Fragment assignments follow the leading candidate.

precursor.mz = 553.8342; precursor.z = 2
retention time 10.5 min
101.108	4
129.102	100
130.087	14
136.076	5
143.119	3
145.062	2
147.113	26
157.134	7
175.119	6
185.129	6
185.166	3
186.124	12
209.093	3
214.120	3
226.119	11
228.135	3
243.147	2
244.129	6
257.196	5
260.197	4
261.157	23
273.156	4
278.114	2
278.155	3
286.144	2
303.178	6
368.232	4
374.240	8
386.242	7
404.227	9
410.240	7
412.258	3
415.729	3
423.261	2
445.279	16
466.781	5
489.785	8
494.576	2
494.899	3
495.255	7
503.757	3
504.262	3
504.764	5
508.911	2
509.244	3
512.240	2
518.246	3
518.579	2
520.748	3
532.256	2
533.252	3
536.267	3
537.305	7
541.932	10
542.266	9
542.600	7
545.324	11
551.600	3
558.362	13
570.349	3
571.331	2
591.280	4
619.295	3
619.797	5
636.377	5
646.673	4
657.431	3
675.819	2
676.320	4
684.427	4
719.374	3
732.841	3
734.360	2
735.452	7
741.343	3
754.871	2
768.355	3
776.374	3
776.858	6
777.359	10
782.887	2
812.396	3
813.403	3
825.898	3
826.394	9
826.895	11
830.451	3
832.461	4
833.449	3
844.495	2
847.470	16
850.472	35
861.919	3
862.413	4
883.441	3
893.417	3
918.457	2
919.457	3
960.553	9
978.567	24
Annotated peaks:
| m/z | ion |
|---|---|
| 147.11 | y1 +K |
| 260.20 | y2 +I |
| 423.26 | y3 +Y |
| 537.31 | y4 +N |
| 636.38 | y5 +V |
| 735.45 | y6 +V |
| 850.47 | y7 +D |
| 978.57 | y8 +K |
| 489.79 | y8 2+ |
| 257.20 | b2 +KK |
| 847.47 | b7 |
| 960.55 | b8 +I |
| 129.10 | y1-H2O |
| 130.09 | y1-NH3 |
| 832.46 | y7-H2O |
| 833.45 | y7-NH3 |
| 830.45 | b7-NH3 |
| 415.73 | b7-NH3 2+ |
| 101.11 | a1 |
| 545.32 | parent-NH3 2+ |
| 136.08 | immonium Y |
ID: KKDVVNYIK
Probability: 99%
Runners-up: -
Modified residues: none
Theoretical neutral mass: 1105.6495 Da
Precursor mass error: +3.9 ppm
Bonds covered: 8 of 8
From protein: Nitroreductase family (MMP0426, Q6M045)
Protein positions: 181-189
Organism: Methanococcus maripaludis
Observed mass: 1105.654 Da

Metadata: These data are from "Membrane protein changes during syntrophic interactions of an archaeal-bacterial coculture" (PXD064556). The study covers Nitratidesulfovibrio vulgaris str. Hildenborough and Methanococcus maripaludis S2. The digest was prepared with trypsin. Note that the data were acquired on Orbitrap Exploris 480 with HCD fragmentation.